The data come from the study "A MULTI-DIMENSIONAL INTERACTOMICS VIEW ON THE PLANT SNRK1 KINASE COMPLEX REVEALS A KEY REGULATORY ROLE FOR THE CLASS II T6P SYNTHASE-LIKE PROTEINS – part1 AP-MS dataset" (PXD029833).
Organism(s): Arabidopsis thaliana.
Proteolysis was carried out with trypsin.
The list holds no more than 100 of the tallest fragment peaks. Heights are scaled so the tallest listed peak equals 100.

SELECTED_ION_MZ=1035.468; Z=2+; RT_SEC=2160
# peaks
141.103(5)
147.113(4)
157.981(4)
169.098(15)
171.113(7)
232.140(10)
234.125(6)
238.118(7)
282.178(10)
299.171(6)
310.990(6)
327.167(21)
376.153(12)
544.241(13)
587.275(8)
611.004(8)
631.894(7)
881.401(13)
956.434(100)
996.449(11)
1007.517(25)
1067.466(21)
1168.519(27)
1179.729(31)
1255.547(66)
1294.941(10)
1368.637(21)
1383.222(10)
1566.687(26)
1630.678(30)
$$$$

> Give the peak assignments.
232.140 [y2 +GR] | 881.401 [y7] | 1067.466 [y9 +AD] | 1168.519 [y10 +T] | 1255.547 [y11 +S] | 1368.637 [y12 +L] | 1630.678 [y14 +M(+15.99)D] | 956.434 [y17++ +PAL] | 327.167 [b4] | 587.275 [b6 +LM(+15.99)] | 1566.687 [y14-CH4SO] | 238.118 [b3-H2O] | 299.171 [a4] | 141.103 [internal PA-CO] | 169.098 [internal PA] | 376.153 [internal LM(+15.99)D] | 544.241 [internal PALM(+15.99)D]

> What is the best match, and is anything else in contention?
ASPALM(+15.99)DLSTADEEDLYGR
ID confidence: 99%

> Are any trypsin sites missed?
None.

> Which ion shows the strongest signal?
The signal at m/z 956.434 corresponds to y17++, namely the last 17 residues (PALMDLSTADEEDLYGR), charge 2+.

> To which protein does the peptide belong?
26S proteasome regulatory subunit 6B homolog (RPT3, Q9SEI4), residues 15 to 33 (not unique: other genes encoding it, 1).